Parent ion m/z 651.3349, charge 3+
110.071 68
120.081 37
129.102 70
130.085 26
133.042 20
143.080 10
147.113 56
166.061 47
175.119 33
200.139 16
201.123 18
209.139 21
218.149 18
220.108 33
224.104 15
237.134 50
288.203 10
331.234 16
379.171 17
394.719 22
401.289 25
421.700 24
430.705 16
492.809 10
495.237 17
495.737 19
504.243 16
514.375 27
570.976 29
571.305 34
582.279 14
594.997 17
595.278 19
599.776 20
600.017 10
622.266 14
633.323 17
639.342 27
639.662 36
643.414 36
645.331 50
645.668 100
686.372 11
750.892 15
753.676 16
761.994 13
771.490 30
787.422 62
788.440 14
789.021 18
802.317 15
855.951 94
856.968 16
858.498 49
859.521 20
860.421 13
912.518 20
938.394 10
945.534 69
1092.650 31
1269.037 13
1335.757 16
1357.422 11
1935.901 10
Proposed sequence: (+42.01)-QAHHTDKFSSQELILR
Probability: 99%
Elemental formula: C85H134N26O27
Theoretical neutral mass: 1950.9912 Da
Backbone bonds with an ion: 10 of 15
From protein: Protein-glutamine gamma-glutamyltransferase E (TGM3, Q08188)
Precursor neutral mass: 1950.983 Da
Order taken from the database: Q1-A2, H4-K7, S10-Q11
Labelled peaks:
imm. H: 110.071
imm. F: 120.081
a1: 143.080
y1: 175.119
b2-H2O: 224.104
y2: 288.203
b3: 379.171
y3: 401.289
b7-H2O²⁺: 421.700
b7²⁺: 430.705
b8-H2O²⁺: 495.237
b8-H2O²⁺+i: 495.737
b8²⁺: 504.243
y4: 514.375
y5: 643.414
precursor-H2O³⁺: 645.331
precursor-NH3³⁺: 645.668
y13²⁺: 787.422
y14²⁺: 855.951
y7: 858.498
y8: 945.534

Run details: The sample under study is from Homo sapiens. Digestion of the proteins employed trypsin. Precursors were fragmented using HCD.